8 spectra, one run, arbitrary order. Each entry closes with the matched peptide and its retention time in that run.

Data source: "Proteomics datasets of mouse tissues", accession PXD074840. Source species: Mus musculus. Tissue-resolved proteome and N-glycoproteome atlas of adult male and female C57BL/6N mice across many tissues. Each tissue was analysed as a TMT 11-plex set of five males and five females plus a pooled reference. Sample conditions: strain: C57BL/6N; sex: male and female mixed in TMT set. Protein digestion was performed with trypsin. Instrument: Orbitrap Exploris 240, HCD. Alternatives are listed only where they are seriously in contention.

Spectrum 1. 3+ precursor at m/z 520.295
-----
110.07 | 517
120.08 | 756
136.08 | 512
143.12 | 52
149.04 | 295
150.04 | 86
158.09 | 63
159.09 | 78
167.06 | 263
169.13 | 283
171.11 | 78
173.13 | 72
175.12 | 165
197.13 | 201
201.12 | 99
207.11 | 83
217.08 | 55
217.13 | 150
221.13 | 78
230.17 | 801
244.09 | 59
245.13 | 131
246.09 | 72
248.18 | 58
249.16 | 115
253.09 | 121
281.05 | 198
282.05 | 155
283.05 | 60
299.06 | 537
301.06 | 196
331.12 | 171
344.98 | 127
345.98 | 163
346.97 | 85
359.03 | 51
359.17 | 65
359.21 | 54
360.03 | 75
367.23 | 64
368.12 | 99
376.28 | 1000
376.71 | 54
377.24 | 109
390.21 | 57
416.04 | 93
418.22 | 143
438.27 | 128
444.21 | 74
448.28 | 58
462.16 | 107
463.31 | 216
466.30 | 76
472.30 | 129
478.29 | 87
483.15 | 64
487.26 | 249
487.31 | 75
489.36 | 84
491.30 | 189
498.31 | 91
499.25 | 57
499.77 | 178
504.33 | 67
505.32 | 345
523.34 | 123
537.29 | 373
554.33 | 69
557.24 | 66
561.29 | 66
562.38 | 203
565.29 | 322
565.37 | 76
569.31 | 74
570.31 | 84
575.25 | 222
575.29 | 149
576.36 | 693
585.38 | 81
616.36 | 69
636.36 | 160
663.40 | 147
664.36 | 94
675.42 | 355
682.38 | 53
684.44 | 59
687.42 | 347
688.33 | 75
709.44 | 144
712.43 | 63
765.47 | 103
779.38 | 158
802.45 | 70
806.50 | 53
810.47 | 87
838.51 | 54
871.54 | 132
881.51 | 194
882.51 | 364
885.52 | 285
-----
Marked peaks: 376.28 [y1 +K(tmt)] | 505.32 [y2 +E] | 576.36 [y3 +A] | 675.42 [y4 +V] | 871.54 [y6 +PV] | 201.12 [b2 +IS] | 444.21 [b4 +EN] | 575.25 [b5 +M] | 688.33 [b6 +I] | 487.31 [y2-H2O] | 557.24 [b5-H2O] | 173.13 [a2] | 230.17 [cleaved tag]
Peptide call: ISENMIPVVAEK(tmt) [0.99]
RT (min): 50.0

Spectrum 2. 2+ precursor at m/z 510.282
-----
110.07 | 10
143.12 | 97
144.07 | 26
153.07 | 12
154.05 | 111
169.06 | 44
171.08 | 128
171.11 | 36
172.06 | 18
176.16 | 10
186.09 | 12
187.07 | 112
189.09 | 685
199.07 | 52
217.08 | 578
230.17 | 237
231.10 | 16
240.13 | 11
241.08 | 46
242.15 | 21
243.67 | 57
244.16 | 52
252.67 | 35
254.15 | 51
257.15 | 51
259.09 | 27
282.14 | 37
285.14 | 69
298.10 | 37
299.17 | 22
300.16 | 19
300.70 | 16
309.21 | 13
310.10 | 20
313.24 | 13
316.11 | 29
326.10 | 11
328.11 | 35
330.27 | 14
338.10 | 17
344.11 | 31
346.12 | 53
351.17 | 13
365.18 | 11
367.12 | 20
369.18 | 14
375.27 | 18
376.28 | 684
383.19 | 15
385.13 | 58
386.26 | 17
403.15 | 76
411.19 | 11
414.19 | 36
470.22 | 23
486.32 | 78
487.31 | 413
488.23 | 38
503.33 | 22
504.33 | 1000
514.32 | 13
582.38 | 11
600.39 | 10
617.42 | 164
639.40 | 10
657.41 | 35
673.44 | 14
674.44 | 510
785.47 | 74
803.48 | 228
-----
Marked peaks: 376.28 [y1 +K(tmt)] | 504.33 [y2 +Q] | 617.42 [y3 +L] | 674.44 [y4 +G] | 803.48 [y5 +E] | 217.08 [b2 +SE] | 346.12 [b3 +E] | 403.15 [b4 +G] | 486.32 [y2-H2O] | 487.31 [y2-NH3] | 600.39 [y3-NH3] | 657.41 [y4-NH3] | 785.47 [y5-H2O] | 199.07 [b2-H2O] | 328.11 [b3-H2O] | 385.13 [b4-H2O] | 189.09 [a2] | 143.12 [internal GL-CO] | 169.06 [internal EG-H2O] | 171.11 [internal GL] | 187.07 [internal EG] | 231.10 [internal EE-CO] | 241.08 [internal EE-H2O] | 242.15 [internal LQ] | 259.09 [internal EE] | 282.14 [internal EGL-H2O] | 298.10 [internal EEG-H2O] | 299.17 [internal GLQ] | 300.16 [internal EGL] | 316.11 [internal EEG] | 230.17 [cleaved tag]
Peptide call: SEEGLQK(tmt) [0.98]
RT (min): 20.9

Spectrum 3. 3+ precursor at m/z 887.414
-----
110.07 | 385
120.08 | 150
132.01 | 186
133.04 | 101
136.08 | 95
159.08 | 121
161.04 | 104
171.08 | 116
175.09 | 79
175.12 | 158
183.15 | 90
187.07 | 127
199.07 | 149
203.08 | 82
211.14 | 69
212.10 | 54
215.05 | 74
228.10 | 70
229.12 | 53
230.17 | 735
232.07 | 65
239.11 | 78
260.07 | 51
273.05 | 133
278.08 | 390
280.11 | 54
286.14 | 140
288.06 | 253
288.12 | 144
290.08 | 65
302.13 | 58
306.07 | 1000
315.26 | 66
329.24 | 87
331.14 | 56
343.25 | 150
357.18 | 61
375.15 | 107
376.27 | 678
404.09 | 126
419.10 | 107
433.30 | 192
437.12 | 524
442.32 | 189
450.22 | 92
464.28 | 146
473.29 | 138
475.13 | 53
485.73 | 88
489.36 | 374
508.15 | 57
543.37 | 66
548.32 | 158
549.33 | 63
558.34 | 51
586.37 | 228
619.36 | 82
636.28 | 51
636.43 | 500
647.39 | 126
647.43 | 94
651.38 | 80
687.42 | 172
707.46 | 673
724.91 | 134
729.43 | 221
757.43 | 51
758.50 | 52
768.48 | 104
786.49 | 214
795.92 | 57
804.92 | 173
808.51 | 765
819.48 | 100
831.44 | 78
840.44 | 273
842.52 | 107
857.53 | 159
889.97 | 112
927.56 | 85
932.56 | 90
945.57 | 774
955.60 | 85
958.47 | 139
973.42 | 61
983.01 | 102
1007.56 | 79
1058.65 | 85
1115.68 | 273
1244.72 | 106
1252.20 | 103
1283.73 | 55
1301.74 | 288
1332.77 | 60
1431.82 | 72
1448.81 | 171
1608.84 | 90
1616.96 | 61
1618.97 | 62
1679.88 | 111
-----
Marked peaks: 376.27 [y1 +K(tmt)] | 489.36 [y2 +L] | 636.43 [y3 +F] | 707.46 [y4 +A] | 808.51 [y5 +T] | 945.57 [y6 +H] | 473.29 [y6^2] | 1058.65 [y7 +I] | 1115.68 [y8 +G] | 558.34 [y8^2] | 1244.72 [y9 +E] | 1301.74 [y10 +G] | 651.38 [y10^2] | 1448.81 [y11 +F] | 724.91 [y11^2] | 1608.84 [y12 +C(cam)] | 804.92 [y12^2] | 1679.88 [y13 +A] | 840.44 [y13^2] | 889.97 [y14^2 +V] | 983.01 [y16^2 +GE] | 290.08 [b2 +C(cam)E] | 437.12 [b3 +M(ox)] | 508.15 [b4 +A] | 927.56 [y6-H2O] | 464.28 [y6-H2O^2] | 549.33 [y8-H2O^2] | 1283.73 [y10-H2O] | 795.92 [y12-H2O^2] | 831.44 [y13-H2O^2] | 419.10 [b3-H2O] | 133.04 [a1] | 159.08 [internal AS] | 187.07 [internal GE] | 229.12 [internal EV] | 232.07 [internal AC(cam)] | 239.11 [internal HT] | 286.14 [internal GEV] | 288.12 [internal TGE] | 331.14 [internal VAC(cam)] | 357.18 [internal GEVA] | 375.15 [internal STGE] | 110.07 [imm H] | 120.08 [imm F] | 230.17 [cleaved tag]
Peptide call: C(cam)EM(ox)ASTGEVAC(cam)FGEGIHTAFLK(tmt) [0.99]
RT (min): 59.1

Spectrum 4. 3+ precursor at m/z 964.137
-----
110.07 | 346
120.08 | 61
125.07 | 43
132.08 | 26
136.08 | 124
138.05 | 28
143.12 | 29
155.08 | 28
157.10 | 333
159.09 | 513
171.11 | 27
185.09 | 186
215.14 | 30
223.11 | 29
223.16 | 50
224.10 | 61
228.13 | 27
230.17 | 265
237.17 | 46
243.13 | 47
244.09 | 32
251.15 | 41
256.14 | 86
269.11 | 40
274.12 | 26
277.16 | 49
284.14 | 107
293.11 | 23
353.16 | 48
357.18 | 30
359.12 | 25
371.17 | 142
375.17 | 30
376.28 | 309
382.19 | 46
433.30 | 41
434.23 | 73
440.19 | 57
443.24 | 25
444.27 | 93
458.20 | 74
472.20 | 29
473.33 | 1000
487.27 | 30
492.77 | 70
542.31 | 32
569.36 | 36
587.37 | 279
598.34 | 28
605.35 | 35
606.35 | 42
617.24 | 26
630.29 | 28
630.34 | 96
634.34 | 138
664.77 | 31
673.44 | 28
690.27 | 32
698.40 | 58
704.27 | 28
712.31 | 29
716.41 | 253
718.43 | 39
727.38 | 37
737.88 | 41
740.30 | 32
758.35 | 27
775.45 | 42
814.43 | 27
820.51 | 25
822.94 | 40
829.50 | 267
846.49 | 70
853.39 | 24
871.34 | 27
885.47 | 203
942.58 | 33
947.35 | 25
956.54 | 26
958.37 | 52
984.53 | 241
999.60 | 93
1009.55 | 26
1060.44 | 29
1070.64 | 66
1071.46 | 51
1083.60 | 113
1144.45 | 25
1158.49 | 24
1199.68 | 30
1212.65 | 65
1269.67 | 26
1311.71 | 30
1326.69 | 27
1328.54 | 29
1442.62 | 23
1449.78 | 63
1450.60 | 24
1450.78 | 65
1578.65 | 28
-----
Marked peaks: 376.28 [y1 +K(tmt)] | 473.33 [y2 +P] | 237.17 [y2^2] | 587.37 [y3 +N] | 716.41 [y4 +E] | 829.50 [y5 +L] | 942.58 [y6 +I] | 999.60 [y7 +G] | 1070.64 [y8 +A] | 1199.68 [y9 +E] | 1449.78 [y11 +SY] | 185.09 [b2 +SP] | 371.17 [b3 +W] | 458.20 [b4 +S] | 704.27 [b6 +MD] | 947.35 [b8 +EN] | 1060.44 [b9 +L] | 1328.54 [b11 +MH] | 664.77 [b11^2] | 569.36 [y3-H2O] | 698.40 [y4-H2O] | 353.16 [b3-H2O] | 440.19 [b4-H2O] | 712.31 [b12-H2O^2] | 157.10 [a2] | 143.12 [internal GI-CO] | 171.11 [internal GI] | 215.14 [internal LE-CO] | 223.16 [internal HI-CO] | 228.13 [internal NL] | 243.13 [internal LE] | 244.09 [internal EN] | 251.15 [internal HI] | 256.14 [internal PW-CO] | 269.11 [internal MH] | 274.12 [internal WS] | 284.14 [internal PW] | 293.11 [internal YE] | 357.18 [internal ENL] | 359.12 [internal DEN] | 382.19 [internal LMH] | 472.20 [internal DENL] | 617.24 [internal PWSMD] | 110.07 [imm H] | 136.08 [imm Y] | 159.09 [imm W] | 230.17 [cleaved tag] | 1450.78 [y11+i]
Peptide call: SPWSMDENLMHISYEAGILENPK(tmt) [0.99]
RT (min): 69.6

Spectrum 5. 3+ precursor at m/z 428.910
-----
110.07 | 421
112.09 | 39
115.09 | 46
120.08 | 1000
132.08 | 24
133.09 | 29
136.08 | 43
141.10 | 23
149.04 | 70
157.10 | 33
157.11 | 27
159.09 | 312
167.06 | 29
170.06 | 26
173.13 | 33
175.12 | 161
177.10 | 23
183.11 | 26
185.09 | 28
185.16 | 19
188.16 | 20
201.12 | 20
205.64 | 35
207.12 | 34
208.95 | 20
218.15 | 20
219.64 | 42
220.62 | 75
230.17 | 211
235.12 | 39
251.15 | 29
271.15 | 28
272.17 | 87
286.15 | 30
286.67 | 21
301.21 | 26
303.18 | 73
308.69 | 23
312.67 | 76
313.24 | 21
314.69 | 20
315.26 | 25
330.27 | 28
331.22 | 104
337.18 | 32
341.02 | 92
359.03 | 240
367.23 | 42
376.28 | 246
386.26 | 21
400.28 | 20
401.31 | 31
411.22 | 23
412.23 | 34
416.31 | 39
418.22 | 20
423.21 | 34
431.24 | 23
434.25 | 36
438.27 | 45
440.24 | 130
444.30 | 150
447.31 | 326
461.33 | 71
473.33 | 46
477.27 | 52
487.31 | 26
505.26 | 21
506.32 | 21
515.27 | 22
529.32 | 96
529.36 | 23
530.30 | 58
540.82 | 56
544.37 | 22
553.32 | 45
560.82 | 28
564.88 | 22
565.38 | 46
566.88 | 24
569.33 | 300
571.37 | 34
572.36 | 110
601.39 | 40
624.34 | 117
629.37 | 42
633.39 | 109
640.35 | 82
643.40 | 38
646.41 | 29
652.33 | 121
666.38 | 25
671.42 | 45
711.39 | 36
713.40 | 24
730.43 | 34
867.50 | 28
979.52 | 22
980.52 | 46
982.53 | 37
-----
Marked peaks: 376.28 [y1 +K(tmt)] | 447.31 [y2 +A] | 633.39 [y3 +W] | 867.50 [y5 +PH] | 434.25 [y5^2] | 540.82 [y7^2 +GR] | 569.33 [y8^2 +G] | 418.22 [b4] | 515.27 [b5 +P] | 652.33 [b6 +H] | 308.69 [y3-NH3^2] | 560.82 [y8-NH3^2] | 177.10 [a2] | 624.34 [a6] | 207.12 [internal PH-CO] | 235.12 [internal PH] | 271.15 [internal GGR] | 110.07 [imm H] | 112.09 [imm R-NH3] | 120.08 [imm F] | 159.09 [imm W] | 230.17 [cleaved tag]
Peptide call: FGGRPHWAK(tmt) [0.99]
RT (min): 25.9

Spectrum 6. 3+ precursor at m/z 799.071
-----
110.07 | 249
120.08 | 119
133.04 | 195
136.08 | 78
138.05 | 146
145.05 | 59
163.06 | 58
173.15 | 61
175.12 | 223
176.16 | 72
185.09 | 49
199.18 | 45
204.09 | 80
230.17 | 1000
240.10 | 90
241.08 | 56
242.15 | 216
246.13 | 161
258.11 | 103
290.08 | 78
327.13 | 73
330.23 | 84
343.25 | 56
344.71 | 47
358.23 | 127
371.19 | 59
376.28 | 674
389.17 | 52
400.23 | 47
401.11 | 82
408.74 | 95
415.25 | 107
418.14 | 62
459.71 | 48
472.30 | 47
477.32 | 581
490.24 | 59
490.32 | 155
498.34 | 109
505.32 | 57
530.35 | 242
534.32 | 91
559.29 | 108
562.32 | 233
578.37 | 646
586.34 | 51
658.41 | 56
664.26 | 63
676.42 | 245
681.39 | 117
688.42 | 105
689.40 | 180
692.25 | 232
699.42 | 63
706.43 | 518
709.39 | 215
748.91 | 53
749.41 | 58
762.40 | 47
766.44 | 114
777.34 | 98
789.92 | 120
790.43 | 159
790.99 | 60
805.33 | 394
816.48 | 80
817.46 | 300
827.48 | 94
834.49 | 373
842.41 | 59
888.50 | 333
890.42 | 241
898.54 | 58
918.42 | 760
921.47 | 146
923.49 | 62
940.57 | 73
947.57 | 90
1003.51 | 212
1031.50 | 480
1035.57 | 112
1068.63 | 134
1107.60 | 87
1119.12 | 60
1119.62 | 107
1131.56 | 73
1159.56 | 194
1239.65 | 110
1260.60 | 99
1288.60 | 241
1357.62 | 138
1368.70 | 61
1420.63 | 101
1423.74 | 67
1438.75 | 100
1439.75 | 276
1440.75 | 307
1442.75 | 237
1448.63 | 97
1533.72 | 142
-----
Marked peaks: 376.28 [y1 +K(tmt)] | 477.32 [y2 +T] | 578.37 [y3 +T] | 706.43 [y4 +Q] | 834.49 [y5 +Q] | 947.57 [y6 +I] | 1107.60 [y7 +C(cam)] | 692.25 [b5] | 805.33 [b6 +L] | 918.42 [b7 +L] | 459.71 [b7^2] | 1031.50 [b8 +L] | 1159.56 [b9 +Q] | 1288.60 [b10 +E] | 1448.63 [b11 +C(cam)] | 688.42 [y4-H2O] | 689.40 [y4-NH3] | 344.71 [y4-H2O^2] | 816.48 [y5-H2O] | 817.46 [y5-NH3] | 408.74 [y5-H2O^2] | 664.26 [a5] | 777.34 [a6] | 890.42 [a7] | 1003.51 [a8] | 1131.56 [a9] | 1260.60 [a10] | 1420.63 [a11] | 371.19 [internal LQE] | 418.14 [internal QEC(cam)] | 133.04 [imm C(cam)] | 230.17 [cleaved tag]
Peptide call: MRDC(cam)ELLLQEC(cam)IQQTTK(tmt) [0.99]
RT (min): 49.4

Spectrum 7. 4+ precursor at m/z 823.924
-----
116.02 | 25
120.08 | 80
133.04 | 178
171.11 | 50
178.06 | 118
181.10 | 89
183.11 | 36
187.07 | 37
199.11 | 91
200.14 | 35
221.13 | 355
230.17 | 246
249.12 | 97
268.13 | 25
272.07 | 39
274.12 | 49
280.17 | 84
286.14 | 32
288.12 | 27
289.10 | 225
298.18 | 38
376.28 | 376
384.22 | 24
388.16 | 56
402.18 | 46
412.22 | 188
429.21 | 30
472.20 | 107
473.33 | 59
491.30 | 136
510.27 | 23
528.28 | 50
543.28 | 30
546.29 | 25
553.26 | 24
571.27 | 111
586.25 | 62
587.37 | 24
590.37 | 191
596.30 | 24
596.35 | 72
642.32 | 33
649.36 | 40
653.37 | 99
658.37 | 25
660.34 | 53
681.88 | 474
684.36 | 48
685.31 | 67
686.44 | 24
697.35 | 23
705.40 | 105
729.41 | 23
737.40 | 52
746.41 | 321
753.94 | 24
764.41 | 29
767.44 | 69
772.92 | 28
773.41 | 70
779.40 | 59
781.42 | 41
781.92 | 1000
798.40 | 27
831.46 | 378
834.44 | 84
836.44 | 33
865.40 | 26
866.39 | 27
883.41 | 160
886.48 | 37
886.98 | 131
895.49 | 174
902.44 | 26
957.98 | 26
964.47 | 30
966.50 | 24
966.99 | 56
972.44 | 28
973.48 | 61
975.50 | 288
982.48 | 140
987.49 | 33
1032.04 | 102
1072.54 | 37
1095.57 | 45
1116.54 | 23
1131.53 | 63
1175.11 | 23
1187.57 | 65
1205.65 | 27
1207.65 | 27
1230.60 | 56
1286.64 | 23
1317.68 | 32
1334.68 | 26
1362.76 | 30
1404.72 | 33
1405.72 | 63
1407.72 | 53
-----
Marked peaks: 376.28 [y1 +K(tmt)] | 491.30 [y2 +D] | 590.37 [y3 +V] | 705.40 [y4 +D] | 834.44 [y5 +E] | 596.35 [y6^2 +K(tmt)] | 653.37 [y7^2 +N] | 1362.76 [y8 +G] | 681.88 [y8^2] | 746.41 [y9^2 +E] | 781.92 [y10^2 +A] | 831.46 [y11^2 +V] | 895.49 [y12^2 +Q] | 975.50 [y13^2 +C(cam)] | 1032.04 [y14^2 +I] | 249.12 [b2 +TF] | 546.29 [b5 +PTV] | 660.34 [b6 +N] | 1131.53 [b11] | 1230.60 [b12 +V] | 737.40 [y9-H2O^2] | 772.92 [y10-H2O^2] | 773.41 [y10-NH3^2] | 886.48 [y12-H2O^2] | 886.98 [y12-NH3^2] | 966.50 [y13-H2O^2] | 966.99 [y13-NH3^2] | 429.21 [b4-H2O] | 528.28 [b5-H2O] | 642.32 [b6-H2O] | 221.13 [a2] | 171.11 [internal VA] | 181.10 [internal PT-H2O] | 187.07 [internal GE] | 199.11 [internal PT] | 268.13 [internal PST-H2O] | 274.12 [internal IC(cam)] | 280.17 [internal PTV-H2O] | 286.14 [internal PST] | 288.12 [internal TGE] | 289.10 [internal C(cam)Q] | 298.18 [internal PTV] | 388.16 [internal C(cam)QV] | 402.18 [internal IC(cam)Q] | 412.22 [internal PTVN] | 472.20 [internal PSTGE] | 571.27 [internal PSTGEV] | 596.30 [internal PTVNPS] | 658.37 [internal EGNK(tmt)] | 120.08 [imm F] | 133.04 [imm C(cam)] | 230.17 [cleaved tag]
Peptide call: TFPTVNPSTGEVIC(cam)QVAEGNK(tmt)EDVDK(tmt) [0.99]
RT (min): 55.2

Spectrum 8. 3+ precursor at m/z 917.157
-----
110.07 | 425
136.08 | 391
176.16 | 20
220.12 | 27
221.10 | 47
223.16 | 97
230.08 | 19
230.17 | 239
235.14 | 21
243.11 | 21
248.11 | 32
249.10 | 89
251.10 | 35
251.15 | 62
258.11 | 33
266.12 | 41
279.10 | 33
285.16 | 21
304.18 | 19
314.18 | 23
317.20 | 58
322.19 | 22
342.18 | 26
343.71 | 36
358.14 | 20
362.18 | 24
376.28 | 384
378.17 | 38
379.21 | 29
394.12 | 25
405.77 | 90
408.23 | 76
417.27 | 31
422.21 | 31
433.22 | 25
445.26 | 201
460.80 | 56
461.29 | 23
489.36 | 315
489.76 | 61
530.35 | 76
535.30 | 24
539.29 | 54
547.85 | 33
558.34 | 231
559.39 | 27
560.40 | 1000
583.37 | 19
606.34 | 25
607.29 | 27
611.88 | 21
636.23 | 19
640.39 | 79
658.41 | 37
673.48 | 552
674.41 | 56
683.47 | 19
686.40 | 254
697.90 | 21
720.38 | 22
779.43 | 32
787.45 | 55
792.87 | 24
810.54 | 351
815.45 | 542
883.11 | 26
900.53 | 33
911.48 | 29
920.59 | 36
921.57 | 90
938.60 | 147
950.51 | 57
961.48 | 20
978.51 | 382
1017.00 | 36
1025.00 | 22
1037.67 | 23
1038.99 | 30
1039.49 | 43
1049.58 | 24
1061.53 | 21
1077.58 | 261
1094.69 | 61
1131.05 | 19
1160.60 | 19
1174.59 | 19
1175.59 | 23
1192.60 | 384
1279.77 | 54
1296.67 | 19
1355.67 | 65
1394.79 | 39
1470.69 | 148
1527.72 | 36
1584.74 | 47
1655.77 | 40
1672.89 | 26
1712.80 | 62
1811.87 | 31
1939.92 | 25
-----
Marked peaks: 376.28 [y1 +K(tmt)] | 489.36 [y2 +L] | 560.40 [y3 +A] | 673.48 [y4 +I] | 810.54 [y5 +H] | 405.77 [y5^2] | 938.60 [y6 +Q] | 1037.67 [y7 +V] | 1094.69 [y8 +G] | 547.85 [y8^2] | 583.37 [y9^2 +A] | 611.88 [y10^2 +G] | 1279.77 [y11 +G] | 640.39 [y11^2] | 1394.79 [y12 +N(deam)] | 697.90 [y12^2] | 779.43 [y13^2 +Y] | 1672.89 [y14 +D] | 317.20 [b1 +(tmt)-S] | 445.26 [b2 +Q] | 558.34 [b3 +I] | 686.40 [b4 +Q] | 815.45 [b5 +E] | 978.51 [b6 +Y] | 1077.58 [b7 +V] | 1192.60 [b8 +D] | 1355.67 [b9 +Y] | 1470.69 [b10 +N(deam)] | 1527.72 [b11 +G] | 1584.74 [b12 +G] | 1655.77 [b13 +A] | 1712.80 [b14 +G] | 1811.87 [b15 +V] | 1939.92 [b16 +Q] | 1038.99 [b17^2 +H] | 1131.05 [b19^2 +IA] | 921.57 [y6-NH3] | 461.29 [y6-NH3^2] | 961.48 [b6-NH3] | 1174.59 [b8-H2O] | 1175.59 [b8-NH3] | 417.27 [a2] | 530.35 [a3] | 658.41 [a4] | 787.45 [a5] | 950.51 [a6] | 1049.58 [a7] | 911.48 [p-NH3^3] | 223.16 [internal HI-CO] | 230.08 [internal N(deam)GG] | 243.11 [internal GGAG] | 251.10 [internal DY-CO] | 251.15 [internal HI] | 258.11 [internal QE] | 266.12 [internal QH] | 279.10 [internal DY] | 285.16 [internal GVQ] | 322.19 [internal HIA] | 378.17 [internal YVD] | 379.21 [internal QHI] | 394.12 [internal DYN(deam)] | 422.21 [internal GVQH] | 110.07 [imm H] | 136.08 [imm Y] | 230.17 [cleaved tag] | 1039.49 [b17^2+i]
Peptide call: (tmt)-SQIQEYVDYN(deam)GGAGVQHIALK(tmt) [0.99]
RT (min): 54.3